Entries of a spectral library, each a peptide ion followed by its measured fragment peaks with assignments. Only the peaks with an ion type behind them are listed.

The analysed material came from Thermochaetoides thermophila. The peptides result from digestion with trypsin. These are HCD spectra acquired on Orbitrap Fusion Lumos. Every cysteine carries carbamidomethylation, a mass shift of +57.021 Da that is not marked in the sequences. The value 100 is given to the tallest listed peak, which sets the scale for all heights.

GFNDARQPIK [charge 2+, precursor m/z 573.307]
183.149[17] (internal PI-CO)
205.097[29] (b(2))
211.144[6] (internal PI)
230.077[6] (internal ND)
260.197[3] (y(2))
262.119[3] (internal FN)
319.140[6] (b(3))
356.204[3] (internal ARQ)
356.727[18] (y(6)++)
357.250[28] (y(3))
386.181[2] (b(7)-H2O++)
386.672[8] (b(7)-NH3++)
395.186[23] (b(7)++)
414.240[8] (y(7)++)
434.167[7] (b(4))
434.706[5] (b(8)-H2O++)
435.199[12] (b(8)-NH3++)
443.711[24] (b(8)++)
457.215[2] (internal NDAR)
462.749[5] (y(8)-NH3++)
467.301[3] (y(4)-H2O)
468.282[5] (y(4)-NH3)
471.229[3] (internal DARQ)
471.262[34] (y(8)++)
485.308[3] (y(4))
500.253[3] (b(9)++)
544.796[13] (y(9)++)
564.302[5] (parent-H2O++)
564.794[22] (parent-NH3++)
624.381[4] (y(5)-NH3)
633.311[2] (a(6))
641.410[11] (y(5))
644.283[3] (b(6)-NH3)
661.305[24] (b(6))
695.418[5] (y(6)-NH3)
712.446[39] (y(6))
761.368[18] (a(7))
772.338[9] (b(7)-NH3)
789.363[100] (b(7))
809.468[4] (y(7)-H2O)
810.446[6] (y(7)-NH3)
827.473[31] (y(7))
886.420[3] (b(8))
923.505[3] (y(8)-H2O)
924.489[18] (y(8)-NH3)
941.515[58] (y(8))
971.504[41] (a(9))
982.469[6] (b(9)-NH3)
999.499[70] (b(9))
Estimated confidence: almost certain, 99%

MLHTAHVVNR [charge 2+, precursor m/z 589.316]
217.136[17] (a(2))
239.113[15] (internal HT)
251.150[6] (internal LH)
364.180[9] (b(3)-H2O)
382.190[30] (b(3))
388.231[11] (y(3))
458.248[48] (y(8)-H2O++)
467.254[59] (y(8)++)
483.238[11] (b(4))
487.299[15] (y(4))
523.795[18] (y(9)++)
536.261[9] (b(5)-H2O)
554.275[9] (b(5))
580.310[37] (parent-H2O++)
624.357[33] (y(5))
695.394[52] (y(6))
796.442[100] (y(7))
933.499[19] (y(8))
Estimated confidence: almost certain, 99%